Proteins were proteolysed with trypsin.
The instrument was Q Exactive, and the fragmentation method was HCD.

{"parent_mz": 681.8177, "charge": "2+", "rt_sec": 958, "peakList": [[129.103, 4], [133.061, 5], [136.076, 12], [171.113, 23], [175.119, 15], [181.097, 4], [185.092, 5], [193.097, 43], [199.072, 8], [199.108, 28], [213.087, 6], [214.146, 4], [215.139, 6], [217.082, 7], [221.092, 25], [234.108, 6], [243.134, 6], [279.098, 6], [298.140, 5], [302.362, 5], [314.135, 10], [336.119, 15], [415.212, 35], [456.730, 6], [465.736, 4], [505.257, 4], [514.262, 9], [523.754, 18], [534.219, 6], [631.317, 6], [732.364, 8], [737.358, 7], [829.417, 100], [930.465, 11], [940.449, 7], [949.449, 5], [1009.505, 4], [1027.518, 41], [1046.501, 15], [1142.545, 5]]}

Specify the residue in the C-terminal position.
Arginine, written R.

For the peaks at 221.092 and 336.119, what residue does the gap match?
The two peaks differ by 115.027; this matches aspartate (D), residue mass 115.027.

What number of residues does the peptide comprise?
Peptide length = 12 residues.

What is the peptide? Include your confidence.
GYDPTPTNNIDR - near certain, 99%

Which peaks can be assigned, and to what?
imm. Y 136.076, int. PT-28 171.113, y(1) 175.119, int. PT-18 181.097, int. DP-28 185.092, a(2) 193.097, int. PT 199.108, int. DP 213.087, b(2) 221.092, int. YD 279.098, int. DPT 314.135, b(3) 336.119, y(7)^2 415.212, y(8)-18^2 456.730, y(8)^2 465.736, y(9)-18^2 505.257, y(9)^2 514.262, b(5) 534.219, y(5) 631.317, y(6) 732.364, y(7) 829.417, y(8) 930.465, y(9)-18 1009.505, y(9) 1027.518, y(10) 1142.545